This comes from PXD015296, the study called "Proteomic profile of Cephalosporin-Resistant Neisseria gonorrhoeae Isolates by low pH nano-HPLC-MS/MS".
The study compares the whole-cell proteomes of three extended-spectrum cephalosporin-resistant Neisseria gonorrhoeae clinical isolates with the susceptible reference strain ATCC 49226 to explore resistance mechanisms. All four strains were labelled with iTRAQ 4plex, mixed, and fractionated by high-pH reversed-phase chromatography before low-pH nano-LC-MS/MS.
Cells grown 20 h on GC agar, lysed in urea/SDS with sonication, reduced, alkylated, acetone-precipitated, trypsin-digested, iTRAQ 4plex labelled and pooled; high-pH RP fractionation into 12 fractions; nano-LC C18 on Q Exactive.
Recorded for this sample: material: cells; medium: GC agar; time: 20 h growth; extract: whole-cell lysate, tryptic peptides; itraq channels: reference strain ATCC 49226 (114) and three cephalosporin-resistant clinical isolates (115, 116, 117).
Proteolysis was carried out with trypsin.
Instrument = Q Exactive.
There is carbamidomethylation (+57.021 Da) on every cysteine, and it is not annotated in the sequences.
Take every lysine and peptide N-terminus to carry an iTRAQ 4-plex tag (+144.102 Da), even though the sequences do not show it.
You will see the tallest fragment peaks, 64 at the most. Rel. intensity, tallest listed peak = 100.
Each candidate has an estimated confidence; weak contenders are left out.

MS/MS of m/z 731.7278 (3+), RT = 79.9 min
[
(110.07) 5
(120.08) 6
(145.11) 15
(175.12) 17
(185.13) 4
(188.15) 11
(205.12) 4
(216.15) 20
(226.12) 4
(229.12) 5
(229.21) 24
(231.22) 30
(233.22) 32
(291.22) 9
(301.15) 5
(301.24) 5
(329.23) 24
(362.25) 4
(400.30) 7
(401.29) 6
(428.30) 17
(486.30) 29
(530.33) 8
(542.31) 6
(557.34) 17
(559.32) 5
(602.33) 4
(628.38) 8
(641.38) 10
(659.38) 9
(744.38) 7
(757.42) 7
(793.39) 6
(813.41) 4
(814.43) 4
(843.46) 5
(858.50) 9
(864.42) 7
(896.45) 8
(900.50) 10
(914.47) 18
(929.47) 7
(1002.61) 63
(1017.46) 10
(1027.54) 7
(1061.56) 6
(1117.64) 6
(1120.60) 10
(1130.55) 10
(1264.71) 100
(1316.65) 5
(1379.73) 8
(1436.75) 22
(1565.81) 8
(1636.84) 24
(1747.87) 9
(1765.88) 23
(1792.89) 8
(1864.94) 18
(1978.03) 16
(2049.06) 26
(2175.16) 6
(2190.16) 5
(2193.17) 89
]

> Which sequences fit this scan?
1) ALVEAEGN[Deamidated]FDKAEEILR: 99%

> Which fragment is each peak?
120.08 Imm-F, 145.11 whole tag, 175.12 y1, 188.15 a1, 216.15 b1, 229.12 int. VE, 301.24 a2, 329.23 b2, 400.30 a3, 401.29 y3, 428.30 b3, 530.33 y4, 557.34 b4, 559.32 y8^2, 602.33 int. KAEE, 628.38 b5, 659.38 y5, 757.42 b6, 929.47 b8, 1002.61 y7, 1117.64 y8, 1264.71 y9, 1379.73 y10, 1436.75 y11, 1565.81 y12, 1636.84 y13, 1747.87 y14-18, 1765.88 y14, 1792.89 b14, 1864.94 y15, 1978.03 y16, 2193.17 p